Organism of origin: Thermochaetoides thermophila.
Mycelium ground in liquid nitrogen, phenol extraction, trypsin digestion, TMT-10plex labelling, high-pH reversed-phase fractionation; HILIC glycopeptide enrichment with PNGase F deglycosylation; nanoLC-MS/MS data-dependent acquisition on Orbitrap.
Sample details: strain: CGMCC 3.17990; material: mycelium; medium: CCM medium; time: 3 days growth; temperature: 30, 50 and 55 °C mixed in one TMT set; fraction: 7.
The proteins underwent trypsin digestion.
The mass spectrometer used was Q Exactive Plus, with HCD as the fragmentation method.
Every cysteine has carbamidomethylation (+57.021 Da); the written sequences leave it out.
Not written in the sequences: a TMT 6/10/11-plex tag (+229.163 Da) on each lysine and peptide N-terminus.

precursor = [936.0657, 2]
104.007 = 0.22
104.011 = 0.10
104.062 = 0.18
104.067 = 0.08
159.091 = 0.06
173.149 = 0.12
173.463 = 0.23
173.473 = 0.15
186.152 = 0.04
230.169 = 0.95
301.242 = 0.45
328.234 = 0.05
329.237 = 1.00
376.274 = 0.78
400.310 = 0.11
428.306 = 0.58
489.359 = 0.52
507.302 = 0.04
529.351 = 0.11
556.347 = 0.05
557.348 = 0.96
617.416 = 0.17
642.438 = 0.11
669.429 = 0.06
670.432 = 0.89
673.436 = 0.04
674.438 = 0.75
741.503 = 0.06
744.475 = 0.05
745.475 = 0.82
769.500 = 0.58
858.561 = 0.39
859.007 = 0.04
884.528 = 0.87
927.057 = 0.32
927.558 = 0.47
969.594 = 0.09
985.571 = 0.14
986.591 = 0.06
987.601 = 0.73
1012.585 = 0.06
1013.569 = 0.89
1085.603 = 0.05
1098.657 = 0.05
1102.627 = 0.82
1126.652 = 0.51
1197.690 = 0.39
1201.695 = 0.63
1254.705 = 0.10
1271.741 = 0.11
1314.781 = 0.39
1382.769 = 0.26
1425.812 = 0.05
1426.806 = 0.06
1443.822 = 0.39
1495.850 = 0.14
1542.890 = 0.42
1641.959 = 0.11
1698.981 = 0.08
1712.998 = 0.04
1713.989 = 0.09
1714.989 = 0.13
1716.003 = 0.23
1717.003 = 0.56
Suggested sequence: VVELVDEIAGQLK
Assignment confidence: secure
Calculated monoisotopic mass: 1870.1181 Da
Precursor mass error: -0.7 ppm
Share of listed intensity explained: 85%
Bonds covered: 12 of 12
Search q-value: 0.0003
Protein match: D-amino-acid oxidase-like protein (CTHT_0037050, G0S7P3)
Position in protein: 344-356
Species: Chaetomium thermophilum
Observed mass: 1870.117 Da
Residues whose order the peaks leave open: none
Peak identities:
104.007 = 0.22 [?]
104.011 = 0.10 [?]
104.062 = 0.18 [?]
104.067 = 0.08 [?]
159.091 = 0.06 [?]
173.149 = 0.12 [?]
173.463 = 0.23 [?]
173.473 = 0.15 [?]
186.152 = 0.04 [?]
230.169 = 0.95 [whole tag]
301.242 = 0.45 [a1]
328.234 = 0.05 [?]
329.237 = 1.00 [b1]
376.274 = 0.78 [y1]
400.310 = 0.11 [a2]
428.306 = 0.58 [b2]
489.359 = 0.52 [y2]
507.302 = 0.04 [?]
529.351 = 0.11 [a3]
556.347 = 0.05 [?]
557.348 = 0.96 [b3]
617.416 = 0.17 [y3]
642.438 = 0.11 [a4]
669.429 = 0.06 [?]
670.432 = 0.89 [b4]
673.436 = 0.04 [?]
674.438 = 0.75 [y4]
741.503 = 0.06 [a5]
744.475 = 0.05 [?]
745.475 = 0.82 [y5]
769.500 = 0.58 [b5]
858.561 = 0.39 [y6]
859.007 = 0.04 [?]
884.528 = 0.87 [b6]
927.057 = 0.32 [precursor-H2O 2+]
927.558 = 0.47 [precursor-NH3 2+]
969.594 = 0.09 [y7-H2O]
985.571 = 0.14 [a7]
986.591 = 0.06 [?]
987.601 = 0.73 [y7]
1012.585 = 0.06 [?]
1013.569 = 0.89 [b7]
1085.603 = 0.05 [y8-NH3]
1098.657 = 0.05 [a8]
1102.627 = 0.82 [y8]
1126.652 = 0.51 [b8]
1197.690 = 0.39 [b9]
1201.695 = 0.63 [y9]
1254.705 = 0.10 [b10]
1271.741 = 0.11 [?]
1314.781 = 0.39 [y10]
1382.769 = 0.26 [b11]
1425.812 = 0.05 [y11-H2O]
1426.806 = 0.06 [y11-NH3]
1443.822 = 0.39 [y11]
1495.850 = 0.14 [b12]
1542.890 = 0.42 [y12]
1641.959 = 0.11 [?]
1698.981 = 0.08 [?]
1712.998 = 0.04 [?]
1713.989 = 0.09 [?]
1714.989 = 0.13 [?]
1716.003 = 0.23 [?]
1717.003 = 0.56 [?]